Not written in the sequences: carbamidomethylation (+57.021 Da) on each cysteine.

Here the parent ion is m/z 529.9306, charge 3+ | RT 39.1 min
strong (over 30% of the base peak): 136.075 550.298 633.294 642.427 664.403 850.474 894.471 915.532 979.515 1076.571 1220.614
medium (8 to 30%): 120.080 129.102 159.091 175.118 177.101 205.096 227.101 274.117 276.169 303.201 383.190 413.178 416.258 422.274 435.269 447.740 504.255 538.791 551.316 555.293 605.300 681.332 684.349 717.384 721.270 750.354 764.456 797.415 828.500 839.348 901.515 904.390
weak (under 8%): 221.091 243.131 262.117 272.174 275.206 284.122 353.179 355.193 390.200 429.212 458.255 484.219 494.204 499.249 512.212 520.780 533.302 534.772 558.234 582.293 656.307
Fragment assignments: [(120.080, "imm. F"), (129.102, "y1-H2O+"), (136.075, "imm. Y"), (159.091, "imm. W"), (221.091, "b2+"), (262.117, "GFG internal"), (275.206, "y2+"), (390.200, "LEF internal"), (413.178, "PEW internal"), (422.274, "y3+"), (429.212, "EWL internal"), (484.219, "a5+"), (494.204, "b5-H2O+"), (512.212, "b5+"), (533.302, "y4-H2O+"), (538.791, "y8++"), (551.316, "y4+"), (664.403, "y5+"), (684.349, "y11++"), (850.474, "y6+"), (979.515, "y7+"), (1076.571, "y8+"), (1220.614, "y10+")]
Top candidate: YGFGSPEWLEFKK [0.99]
Modifications: none
Formula: C78H106N16O20
Calculated monoisotopic mass: 1586.7769 Da
Precursor mass error: -4.4 ppm
Matched intensity: 42%
Backbone bonds with an ion: 9 of 12
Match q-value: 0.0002
Stretches of unproven order: Y1-G2, G4-S5

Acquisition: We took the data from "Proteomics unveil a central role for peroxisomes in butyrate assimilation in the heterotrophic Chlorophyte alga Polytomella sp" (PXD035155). The sample was sourced from Polytomella sp. SAG 198.80. Experimental condition: strain: SAG 198.80; material: cells; medium: HAP medium with acetate (1 gC/L); time: exponential growth phase. Peptides were produced with trypsin as the protease. The mass spectrometer was Q Exactive HF.